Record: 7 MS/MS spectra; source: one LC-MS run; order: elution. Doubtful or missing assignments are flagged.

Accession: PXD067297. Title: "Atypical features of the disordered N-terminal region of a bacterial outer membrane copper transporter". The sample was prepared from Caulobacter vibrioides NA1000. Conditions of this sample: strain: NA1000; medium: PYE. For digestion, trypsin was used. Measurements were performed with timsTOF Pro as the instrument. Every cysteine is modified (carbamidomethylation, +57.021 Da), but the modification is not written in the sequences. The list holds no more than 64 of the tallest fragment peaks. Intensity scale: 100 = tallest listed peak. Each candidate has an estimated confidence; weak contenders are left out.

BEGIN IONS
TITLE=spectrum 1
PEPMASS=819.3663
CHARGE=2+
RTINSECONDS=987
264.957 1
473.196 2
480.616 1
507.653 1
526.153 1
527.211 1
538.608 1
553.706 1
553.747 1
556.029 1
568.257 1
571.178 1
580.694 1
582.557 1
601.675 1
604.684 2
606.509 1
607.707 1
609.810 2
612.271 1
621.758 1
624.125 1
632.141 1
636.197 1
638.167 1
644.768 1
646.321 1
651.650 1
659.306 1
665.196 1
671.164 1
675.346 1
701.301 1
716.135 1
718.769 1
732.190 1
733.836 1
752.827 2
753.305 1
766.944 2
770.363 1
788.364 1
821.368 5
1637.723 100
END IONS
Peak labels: b6-NH3 = 527.211, p = 1637.723
Interpretation: GDKADGDKMEWTER, 60% or anything else, 40%
Precursor neutral mass: 1636.718 Da

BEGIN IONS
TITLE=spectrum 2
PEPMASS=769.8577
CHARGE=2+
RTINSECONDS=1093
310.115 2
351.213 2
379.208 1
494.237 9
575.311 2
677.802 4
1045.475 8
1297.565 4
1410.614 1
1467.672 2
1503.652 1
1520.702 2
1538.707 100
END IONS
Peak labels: int. GHD = 310.115, a4 = 351.213, b4 = 379.208, b5 = 494.237, y5 = 575.311, y12++ = 677.802, y9 = 1045.475, y11 = 1297.565, y13 = 1467.672, p = 1538.707
Interpretation: AIGHDPDEEIEASR, 90%
PTMs: none; Elemental formula: C63H99N19O26; Monoisotopic mass: 1537.7009 Da; Share of listed intensity explained: 97%; Species: Caulobacter vibrioides; Precursor neutral mass: 1537.701 Da

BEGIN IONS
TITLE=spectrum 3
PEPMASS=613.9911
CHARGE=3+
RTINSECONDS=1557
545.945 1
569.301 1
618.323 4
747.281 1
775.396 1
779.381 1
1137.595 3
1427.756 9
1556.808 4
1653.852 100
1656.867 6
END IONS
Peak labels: y6 = 618.323, y14 = 1427.756, y15 = 1556.808, y16 = 1653.852
Interpretation: SVPEAERPSLGVTEGGVR, 60% or anything else, 40%
Precursor neutral mass: 1838.951 Da

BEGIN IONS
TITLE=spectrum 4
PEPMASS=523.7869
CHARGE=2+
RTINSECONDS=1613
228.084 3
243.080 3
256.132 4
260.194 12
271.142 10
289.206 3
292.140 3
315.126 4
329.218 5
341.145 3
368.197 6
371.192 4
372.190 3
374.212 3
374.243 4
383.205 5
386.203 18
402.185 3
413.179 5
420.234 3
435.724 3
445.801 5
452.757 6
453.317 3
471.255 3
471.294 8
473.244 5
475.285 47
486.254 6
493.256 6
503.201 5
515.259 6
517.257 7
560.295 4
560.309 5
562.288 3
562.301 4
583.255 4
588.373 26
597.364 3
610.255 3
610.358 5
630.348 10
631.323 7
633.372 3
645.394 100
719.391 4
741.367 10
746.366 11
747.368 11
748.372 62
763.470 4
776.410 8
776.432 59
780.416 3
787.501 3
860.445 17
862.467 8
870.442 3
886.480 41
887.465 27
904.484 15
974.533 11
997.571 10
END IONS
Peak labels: y2 = 260.194, b3 = 271.142, y3 = 374.243, int. GLTN = 386.203, b4 = 402.185, y8++ = 452.757, y4 = 475.285, y5 = 588.373, y6 = 645.394, y7 = 776.432, y8-H2O = 886.480, y8-NH3 = 887.465, y8 = 904.484
Interpretation: AAQMGLTNLK, 99%
PTMs: none; Elemental formula: C44H79N13O14S; Monoisotopic mass: 1045.5590 Da; Share of listed intensity explained: 53%; Species: Caulobacter vibrioides; Precursor neutral mass: 1045.559 Da

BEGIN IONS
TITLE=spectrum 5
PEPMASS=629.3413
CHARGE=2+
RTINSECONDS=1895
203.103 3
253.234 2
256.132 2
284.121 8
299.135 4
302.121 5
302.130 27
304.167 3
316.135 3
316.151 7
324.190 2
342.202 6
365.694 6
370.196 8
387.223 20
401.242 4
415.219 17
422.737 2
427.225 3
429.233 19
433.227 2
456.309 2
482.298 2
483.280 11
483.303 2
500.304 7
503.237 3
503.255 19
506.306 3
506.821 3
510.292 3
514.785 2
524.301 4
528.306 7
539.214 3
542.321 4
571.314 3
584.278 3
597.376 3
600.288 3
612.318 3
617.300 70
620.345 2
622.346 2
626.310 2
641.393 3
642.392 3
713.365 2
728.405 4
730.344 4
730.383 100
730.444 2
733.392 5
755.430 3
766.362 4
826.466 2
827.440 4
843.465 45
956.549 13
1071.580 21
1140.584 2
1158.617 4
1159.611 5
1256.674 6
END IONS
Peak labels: b3-H2O = 284.121, b3 = 302.130, y2 = 304.167, int. SDL = 316.151, int. DLL = 342.202, y6++ = 365.694, a4 = 387.223, b4 = 415.219, int. SDLL = 429.233, y4 = 503.255, b5-H2O = 510.292, b5 = 528.306, y5 = 617.300, p-H2O++ = 620.345, b6 = 641.393, y6-NH3 = 713.365, y6 = 730.383, b7 = 755.430, b8 = 826.466, y7 = 843.465, y8 = 956.549, y9 = 1071.580, y10-H2O = 1140.584, y10 = 1158.617, y10 isotope = 1159.611
Interpretation: VSDLLLNAQER, 99%
PTMs: none; Elemental formula: C53H92N16O19; Monoisotopic mass: 1256.6725 Da; Share of listed intensity explained: 75%; Species: Caulobacter vibrioides; Precursor neutral mass: 1256.668 Da

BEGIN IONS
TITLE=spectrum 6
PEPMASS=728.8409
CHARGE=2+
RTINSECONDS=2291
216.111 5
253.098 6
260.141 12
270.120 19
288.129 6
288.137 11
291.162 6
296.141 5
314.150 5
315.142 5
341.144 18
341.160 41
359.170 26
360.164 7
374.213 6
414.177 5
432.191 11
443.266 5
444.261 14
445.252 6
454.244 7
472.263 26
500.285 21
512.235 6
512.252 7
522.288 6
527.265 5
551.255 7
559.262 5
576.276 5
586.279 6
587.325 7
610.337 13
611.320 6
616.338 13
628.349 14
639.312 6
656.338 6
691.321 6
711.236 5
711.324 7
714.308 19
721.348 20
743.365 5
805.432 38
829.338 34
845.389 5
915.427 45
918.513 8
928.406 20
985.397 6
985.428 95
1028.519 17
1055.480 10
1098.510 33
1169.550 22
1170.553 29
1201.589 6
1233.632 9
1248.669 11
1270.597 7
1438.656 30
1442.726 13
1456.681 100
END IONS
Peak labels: a2 = 260.141, b2-H2O = 270.120, b2 = 288.137, y3 = 291.162, b3-H2O = 341.160, b3 = 359.170, a4 = 444.261, b4-H2O = 454.244, b4 = 472.263, y5 = 551.255, y11-H2O++ = 576.276, b6-H2O = 610.337, b6 = 628.349, y6 = 714.308, b7 = 743.365, y7 = 829.338, y8 = 928.406, y9 = 985.428, y10 = 1098.510, y11 = 1169.550, y11 isotope = 1170.553, y12 = 1270.597, p = 1456.681
Interpretation: WTALGVDYEMSGK, 99%
PTMs: none; Elemental formula: C65H97N15O21S; Monoisotopic mass: 1455.6704 Da; Share of listed intensity explained: 57%; Species: Caulobacter vibrioides; Precursor neutral mass: 1455.667 Da

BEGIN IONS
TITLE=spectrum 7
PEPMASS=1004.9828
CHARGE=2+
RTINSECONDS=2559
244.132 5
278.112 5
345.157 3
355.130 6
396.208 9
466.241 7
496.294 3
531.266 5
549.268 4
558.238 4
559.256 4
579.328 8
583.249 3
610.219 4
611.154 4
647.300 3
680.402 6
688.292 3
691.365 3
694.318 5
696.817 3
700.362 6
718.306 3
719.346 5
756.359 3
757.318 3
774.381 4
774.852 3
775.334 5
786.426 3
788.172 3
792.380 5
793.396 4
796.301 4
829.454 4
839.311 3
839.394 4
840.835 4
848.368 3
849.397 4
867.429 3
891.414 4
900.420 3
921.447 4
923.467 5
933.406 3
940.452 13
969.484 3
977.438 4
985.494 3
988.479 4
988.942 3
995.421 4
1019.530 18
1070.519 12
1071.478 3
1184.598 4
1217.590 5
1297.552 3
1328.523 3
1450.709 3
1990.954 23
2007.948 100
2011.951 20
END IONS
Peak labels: b5-H2O = 531.266, b5 = 549.268, y6 = 700.362, b8-H2O = 774.381, b8 = 792.380, y16-NH3++ = 839.394, y17++ = 891.414, b9-H2O = 921.447, y10 = 1070.519, y11 = 1217.590
Interpretation: QVSSFAATFPTDGPLEADR, 90%
PTMs: none; Elemental formula: C88H133N23O31; Monoisotopic mass: 2007.9538 Da; Share of listed intensity explained: 13%; Species: Caulobacter vibrioides; Precursor neutral mass: 2007.951 Da